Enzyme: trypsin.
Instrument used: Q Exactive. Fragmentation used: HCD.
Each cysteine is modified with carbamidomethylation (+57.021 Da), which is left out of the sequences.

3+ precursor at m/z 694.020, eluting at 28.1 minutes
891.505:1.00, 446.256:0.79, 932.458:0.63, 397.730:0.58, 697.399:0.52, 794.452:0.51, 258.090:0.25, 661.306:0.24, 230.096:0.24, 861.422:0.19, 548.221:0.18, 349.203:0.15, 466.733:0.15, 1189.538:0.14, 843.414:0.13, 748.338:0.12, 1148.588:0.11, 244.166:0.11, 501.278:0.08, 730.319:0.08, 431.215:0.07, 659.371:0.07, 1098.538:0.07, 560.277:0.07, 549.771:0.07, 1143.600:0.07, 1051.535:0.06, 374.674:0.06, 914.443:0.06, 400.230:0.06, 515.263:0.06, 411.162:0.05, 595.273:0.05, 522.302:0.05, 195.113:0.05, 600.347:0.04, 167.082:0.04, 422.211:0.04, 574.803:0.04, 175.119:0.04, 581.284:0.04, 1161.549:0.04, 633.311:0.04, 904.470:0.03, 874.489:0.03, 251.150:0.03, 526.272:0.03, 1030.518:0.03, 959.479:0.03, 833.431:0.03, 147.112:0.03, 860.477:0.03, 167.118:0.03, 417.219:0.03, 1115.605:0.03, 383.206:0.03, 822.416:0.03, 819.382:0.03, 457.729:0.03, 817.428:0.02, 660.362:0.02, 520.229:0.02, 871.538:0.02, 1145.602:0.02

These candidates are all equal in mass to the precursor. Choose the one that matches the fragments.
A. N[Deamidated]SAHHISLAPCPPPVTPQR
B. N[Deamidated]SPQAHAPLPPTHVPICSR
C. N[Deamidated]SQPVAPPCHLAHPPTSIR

The answer is A.

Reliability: 0.98
Peak assignments: y8 891.51; y8^2 446.26; b9 932.46; y7^2 397.73; y6 697.40; y7 794.45; int(PC) 258.09; b6 661.31; int(PC-CO) 230.10; b8 861.42; b5 548.22; y6^2 349.20; b9^2 466.73; b11 1189.54; b8-H2O 843.41; b7 748.34; y10 1148.59; y4 501.28; b8^2 431.22; y9 1051.54; b7^2 374.67; b9-H2O 914.44; y3 400.23; b10^2 515.26; b4 411.16; b11^2 595.27; int(PP) 195.11; y5 600.35; b8-H2O^2 422.21; y10^2 574.80; y1 175.12; a11 1161.55; a6 633.31; a9 904.47; int(HI) 251.15; y9^2 526.27; a8 833.43; int(PP-CO) 167.12; y3-NH3 383.21; b9-H2O^2 457.73; a5 520.23